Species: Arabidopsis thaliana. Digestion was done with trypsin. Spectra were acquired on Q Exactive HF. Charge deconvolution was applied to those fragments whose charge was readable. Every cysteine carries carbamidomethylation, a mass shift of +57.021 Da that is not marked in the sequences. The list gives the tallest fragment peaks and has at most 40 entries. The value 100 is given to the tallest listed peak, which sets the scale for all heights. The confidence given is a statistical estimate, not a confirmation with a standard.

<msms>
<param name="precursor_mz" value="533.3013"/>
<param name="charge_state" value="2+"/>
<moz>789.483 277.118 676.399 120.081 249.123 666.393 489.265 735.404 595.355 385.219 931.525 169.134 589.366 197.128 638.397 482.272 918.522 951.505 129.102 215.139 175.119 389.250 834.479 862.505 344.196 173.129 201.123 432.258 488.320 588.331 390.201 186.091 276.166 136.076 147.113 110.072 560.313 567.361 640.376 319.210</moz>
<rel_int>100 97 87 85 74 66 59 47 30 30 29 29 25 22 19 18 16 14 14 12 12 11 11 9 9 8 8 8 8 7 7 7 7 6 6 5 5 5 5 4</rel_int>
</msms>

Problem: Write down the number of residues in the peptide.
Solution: The peptide is 9 residues long.

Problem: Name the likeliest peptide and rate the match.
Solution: FEISTVLTR (99%)

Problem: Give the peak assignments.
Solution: 175.119 y1 | 276.166 y2 | 389.250 y3 | 488.320 y4 | 589.366 y5 | 676.399 y6 | 789.483 y7 | 918.522 y8 | 277.118 b2 | 390.201 b3 | 249.123 a2 | 173.129 int(IS-28) | 197.128 int(LT-18) | 201.123 int(IS) | 215.139 int(LT) | 120.081 imm. F

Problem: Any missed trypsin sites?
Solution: No, none.

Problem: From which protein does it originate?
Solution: BRISC and BRCA1-A complex member 2 (MDH9.17, Q5XF81), residues 143 to 151; it is shared, with other genes numbering 2.

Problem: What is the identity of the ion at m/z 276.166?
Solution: Ion: y2. m/z: 276.166. Corresponds to the last 2 residues (TR), charge 1+.